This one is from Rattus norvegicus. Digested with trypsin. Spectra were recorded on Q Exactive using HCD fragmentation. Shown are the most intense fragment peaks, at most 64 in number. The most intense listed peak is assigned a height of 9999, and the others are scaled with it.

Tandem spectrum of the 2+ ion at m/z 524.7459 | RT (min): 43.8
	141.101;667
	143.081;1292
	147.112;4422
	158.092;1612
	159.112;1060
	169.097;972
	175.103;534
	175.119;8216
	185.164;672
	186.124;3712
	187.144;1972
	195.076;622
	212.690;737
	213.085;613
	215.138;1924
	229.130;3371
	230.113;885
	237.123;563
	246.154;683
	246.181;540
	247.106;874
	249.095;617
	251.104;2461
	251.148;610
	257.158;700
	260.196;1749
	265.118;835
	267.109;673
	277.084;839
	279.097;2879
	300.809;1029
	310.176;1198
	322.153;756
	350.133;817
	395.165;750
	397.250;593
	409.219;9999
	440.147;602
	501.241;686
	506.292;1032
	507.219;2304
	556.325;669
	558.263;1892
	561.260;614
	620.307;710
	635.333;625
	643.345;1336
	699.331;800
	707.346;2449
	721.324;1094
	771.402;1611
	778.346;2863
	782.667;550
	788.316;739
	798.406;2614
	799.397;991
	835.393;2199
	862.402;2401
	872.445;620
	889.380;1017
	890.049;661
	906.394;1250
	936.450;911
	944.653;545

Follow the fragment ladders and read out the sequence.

At charge 2+, a precursor m/z of 524.7459 gives a neutral mass of 1047.477 Da.

From a start of water plus a proton (19.018), the y ions read from the C-terminal end:
y1 175.119: +156.101 = R
y3 501.241: +326.122 = perhaps Y + Y
y4 558.263: +57.022 = G
y5 721.324: +163.061 = Y
y6 778.346: +57.022 = G
y7 906.394: +128.048 = Q
Mass difference, last y ion to MH+: 142.09 = perhaps A + A

Sequence with mass gaps: <142.09>QGYG<326.122>R.

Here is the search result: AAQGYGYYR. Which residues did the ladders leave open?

- AA: calculated 142.074, observed 142.09
- YY: calculated 326.127, observed 326.122
Its calculated mass is 1047.477 Da, and the precursor gives 1047.477.

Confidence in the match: confident
Annotation:
b2+	143.081
y1-NH3+	158.092
y1+	175.119
y3+	501.241
y4+	558.263
y5+	721.324
y6+	778.346
y7-NH3+	889.380
y7+	906.394